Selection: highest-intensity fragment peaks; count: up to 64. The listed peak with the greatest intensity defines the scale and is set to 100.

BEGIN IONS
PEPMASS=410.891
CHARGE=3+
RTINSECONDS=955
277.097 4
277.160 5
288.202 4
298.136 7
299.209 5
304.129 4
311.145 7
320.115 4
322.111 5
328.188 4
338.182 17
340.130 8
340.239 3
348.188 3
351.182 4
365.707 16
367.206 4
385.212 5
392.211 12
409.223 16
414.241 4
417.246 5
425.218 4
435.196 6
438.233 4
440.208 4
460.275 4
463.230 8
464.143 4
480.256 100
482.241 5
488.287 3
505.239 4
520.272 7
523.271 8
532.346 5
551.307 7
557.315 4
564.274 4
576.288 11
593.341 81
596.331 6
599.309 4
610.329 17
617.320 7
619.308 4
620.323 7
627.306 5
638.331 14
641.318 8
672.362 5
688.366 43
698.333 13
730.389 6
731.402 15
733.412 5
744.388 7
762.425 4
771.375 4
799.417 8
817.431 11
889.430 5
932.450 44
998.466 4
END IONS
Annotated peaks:
338.182  y2 +YR
409.223  y3 +A
480.256  y4 +A
593.341  y5 +I
730.389  y6 +H
365.707  y6++
817.431  y7 +S
932.450  y8 +D
523.271  y9++ +I
299.209  b3 +GKI
414.241  b4 +D
638.331  b6 +SH
463.230  y4-NH3
799.417  y7-H2O
620.323  b6-H2O
733.412  b7-H2O
367.206  b7-H2O++
438.233  b9-H2O++
520.272  b10-NH3++
610.329  a6
Proposed sequence: GKIDSHIAAYR
Reliability: 0.99
Elemental formula: C54H87N17O16 | Monoisotopic mass: 1229.6517 Da | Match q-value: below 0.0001 | Source protein: Probable GTP-binding protein EngB (engB, A5FIZ1) | Protein positions: 150-160 | Taxon: Flavobacterium johnsoniae | Stretches of unproven order: G1-K2, Y10-R11

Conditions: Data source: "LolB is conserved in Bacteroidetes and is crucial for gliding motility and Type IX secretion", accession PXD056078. The sample was prepared from Flavobacterium johnsoniae. The peptides result from digestion with trypsin. MS instrument: timsTOF Pro.